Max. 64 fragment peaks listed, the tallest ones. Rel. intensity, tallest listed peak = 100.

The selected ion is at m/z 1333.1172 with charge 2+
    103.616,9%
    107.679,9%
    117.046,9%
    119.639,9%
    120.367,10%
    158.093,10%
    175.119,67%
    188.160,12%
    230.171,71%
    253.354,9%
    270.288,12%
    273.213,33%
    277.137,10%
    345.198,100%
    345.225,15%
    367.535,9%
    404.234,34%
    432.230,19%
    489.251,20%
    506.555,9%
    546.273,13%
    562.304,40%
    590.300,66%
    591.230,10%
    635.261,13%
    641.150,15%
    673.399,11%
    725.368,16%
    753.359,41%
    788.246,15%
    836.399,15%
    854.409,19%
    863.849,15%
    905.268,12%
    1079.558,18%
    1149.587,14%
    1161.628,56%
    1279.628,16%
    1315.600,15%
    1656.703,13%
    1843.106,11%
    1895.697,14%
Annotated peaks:
175.12 y1
345.23 y3
673.40 y7
1149.59 y13
345.20 b1
432.23 b2
489.25 b3
590.30 b4
753.36 b5
854.41 b6
158.09 y1-NH3
836.40 b6-H2O
404.23 a2
562.30 a4
725.37 a5
230.17 intact tag
Plausible peptides:
1) (tmt)-DSGTYTC(cam)TASNEAGSSSSSAAVAVR, 90%
Modified residues: a TMT 6/10/11-plex tag on the N-terminus and carbamidomethylation on C7 | Elemental formula: C103[13C]4H174N31[15N]O45S | Calculated mass: 2664.2136 Da | Precursor error: +2.3 ppm | Intensity explained: 60% | Bonds covered: 10 of 24 | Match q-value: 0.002 | Protein: Titin (Ttn, A2ASS6) | Location: 4598-4622 | Taxon: Mus musculus | Precursor neutral mass: 2664.220 Da | Stretches of unproven order: C7-E12, A13-S18, S19-V22, A23-V24

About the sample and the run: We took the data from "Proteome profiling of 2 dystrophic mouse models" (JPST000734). The sample was prepared from Mus musculus. Sample details: strain: C57BL/6 background; material: tibialis anterior muscle; health: mixed: healthy and Duchenne muscular dystrophy models; time: 80 weeks of age; multiplexed genotypes: wild type, mdx, mdx52 (3 mice each); fraction: IEF fraction 31. Digestion of the proteins employed trypsin. The fragmentation method was HCD, and the measurements were made on Q Exactive.